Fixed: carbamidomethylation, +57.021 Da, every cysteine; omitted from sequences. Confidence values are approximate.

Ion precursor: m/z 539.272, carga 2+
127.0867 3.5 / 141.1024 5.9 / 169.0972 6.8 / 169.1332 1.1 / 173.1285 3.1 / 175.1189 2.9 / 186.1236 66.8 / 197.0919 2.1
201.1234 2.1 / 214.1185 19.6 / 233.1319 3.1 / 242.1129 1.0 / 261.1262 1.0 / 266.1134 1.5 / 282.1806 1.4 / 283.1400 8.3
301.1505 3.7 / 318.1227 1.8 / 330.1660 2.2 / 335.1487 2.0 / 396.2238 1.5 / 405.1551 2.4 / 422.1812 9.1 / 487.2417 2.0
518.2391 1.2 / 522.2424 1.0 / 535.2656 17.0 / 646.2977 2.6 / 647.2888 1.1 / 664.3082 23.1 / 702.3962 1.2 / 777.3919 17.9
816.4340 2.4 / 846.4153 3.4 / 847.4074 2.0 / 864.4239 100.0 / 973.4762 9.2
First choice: NVSLELSCR [99%]
Mods: only the fixed ones
Matched intensity: 87%
Neutral mass: 1076.529 Da
Order not fixed by the main ion series: N1-V2
Identified fragments:
173.1285  internal SL-CO
175.1189  y(1)
186.1236  a(2)
197.0919  b(2)-NH3
201.1234  internal SL
214.1185  b(2)
283.1400  b(3)-H2O
301.1505  b(3)
318.1227  y(2)-NH3
330.1660  internal SLE
335.1487  y(2)
396.2238  b(4)-H2O
405.1551  y(3)-NH3
422.1812  y(3)
518.2391  y(4)-NH3
535.2656  y(4)
646.2977  y(5)-H2O
664.3082  y(5)
777.3919  y(6)
846.4153  y(7)-H2O
864.4239  y(7)

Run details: Conditions of this sample: run type: standard. Frag. method: HCD. Source: synthetic peptides.